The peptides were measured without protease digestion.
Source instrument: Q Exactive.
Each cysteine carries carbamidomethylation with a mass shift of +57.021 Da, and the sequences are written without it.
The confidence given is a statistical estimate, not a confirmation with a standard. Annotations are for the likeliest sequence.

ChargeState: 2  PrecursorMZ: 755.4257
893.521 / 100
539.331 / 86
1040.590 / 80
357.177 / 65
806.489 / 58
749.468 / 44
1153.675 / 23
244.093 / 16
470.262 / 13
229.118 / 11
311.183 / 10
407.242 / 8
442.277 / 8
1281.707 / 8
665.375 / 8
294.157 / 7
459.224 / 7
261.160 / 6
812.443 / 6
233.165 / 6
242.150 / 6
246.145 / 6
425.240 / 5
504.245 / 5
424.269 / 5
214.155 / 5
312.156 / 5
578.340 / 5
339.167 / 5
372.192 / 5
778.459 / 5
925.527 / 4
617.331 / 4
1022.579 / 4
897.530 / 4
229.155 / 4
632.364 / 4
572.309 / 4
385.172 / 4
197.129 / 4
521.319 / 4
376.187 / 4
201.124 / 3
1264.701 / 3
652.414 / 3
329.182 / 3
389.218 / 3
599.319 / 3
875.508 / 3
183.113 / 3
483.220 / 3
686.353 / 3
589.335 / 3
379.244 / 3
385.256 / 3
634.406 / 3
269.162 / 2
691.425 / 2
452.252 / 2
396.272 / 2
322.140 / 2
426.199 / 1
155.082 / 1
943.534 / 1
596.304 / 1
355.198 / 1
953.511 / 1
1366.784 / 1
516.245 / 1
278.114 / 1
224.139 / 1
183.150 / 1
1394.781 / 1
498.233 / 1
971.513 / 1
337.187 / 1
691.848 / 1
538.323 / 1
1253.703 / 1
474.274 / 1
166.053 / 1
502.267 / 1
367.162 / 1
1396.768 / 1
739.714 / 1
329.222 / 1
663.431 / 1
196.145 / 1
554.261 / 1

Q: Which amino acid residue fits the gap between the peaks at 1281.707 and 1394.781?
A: They sit 113.074 apart, and that matches leucine or isoleucine (L/I) (residue mass 113.084).

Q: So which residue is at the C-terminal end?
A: P (proline).

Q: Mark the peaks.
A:
229.155 → y2
385.256 → y3
442.277 → y4
539.331 → y5
652.414 → y6
749.468 → y7
806.489 → y8
893.521 → y9
1040.590 → y10
1153.675 → y11
1396.768 → y13
229.118 → b2
357.177 → b3
470.262 → b4
617.331 → b5
971.513 → b9
1281.707 → b12
1394.781 → b13
424.269 → y4-18
875.508 → y9-18
1022.579 → y10-18
1264.701 → y12-17
632.364 → y12-18^2+
339.167 → b3-18
452.252 → b4-18
599.319 → b5-18
686.353 → b6-18
953.511 → b9-18
201.124 → a2
329.182 → a3
589.335 → a5
1253.703 → a12
1366.784 → a13
155.082 → internal-GP
214.155 → internal-QL-28
233.165 → internal-LF-28
242.150 → internal-QL
244.093 → internal-DQ
261.160 → internal-LF
311.183 → internal-PGR
355.198 → internal-SGPL
389.218 → internal-QLF
504.245 → internal-DQLF
521.319 → internal-PLPGR
634.406 → internal-PLPGRL

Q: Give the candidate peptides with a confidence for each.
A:
1. LDQLFSGPLPGRLP [99%]